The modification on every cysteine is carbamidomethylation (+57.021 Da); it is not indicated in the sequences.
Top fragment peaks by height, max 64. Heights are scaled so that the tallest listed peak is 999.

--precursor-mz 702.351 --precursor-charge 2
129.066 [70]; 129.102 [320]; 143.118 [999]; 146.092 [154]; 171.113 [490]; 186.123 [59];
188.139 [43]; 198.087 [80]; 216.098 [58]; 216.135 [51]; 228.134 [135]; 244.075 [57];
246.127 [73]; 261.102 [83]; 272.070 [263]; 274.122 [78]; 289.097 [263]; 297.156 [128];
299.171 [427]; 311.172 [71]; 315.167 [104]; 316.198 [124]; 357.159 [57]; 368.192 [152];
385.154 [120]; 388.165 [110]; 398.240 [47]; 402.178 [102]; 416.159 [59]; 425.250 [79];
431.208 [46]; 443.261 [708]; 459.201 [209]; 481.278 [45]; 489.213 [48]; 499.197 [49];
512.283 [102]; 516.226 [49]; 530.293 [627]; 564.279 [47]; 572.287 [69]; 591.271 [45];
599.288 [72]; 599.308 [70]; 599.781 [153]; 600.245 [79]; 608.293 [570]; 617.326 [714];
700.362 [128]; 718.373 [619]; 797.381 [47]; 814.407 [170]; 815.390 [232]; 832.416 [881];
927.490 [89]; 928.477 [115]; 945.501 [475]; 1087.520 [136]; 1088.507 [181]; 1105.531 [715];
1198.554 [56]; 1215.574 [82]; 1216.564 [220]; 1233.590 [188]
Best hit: no confident match
Neutral mass: 1402.687 Da

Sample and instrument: Digestion of the proteins employed trypsin. Instrument: Orbitrap Exploris 480 (fragmentation by HCD).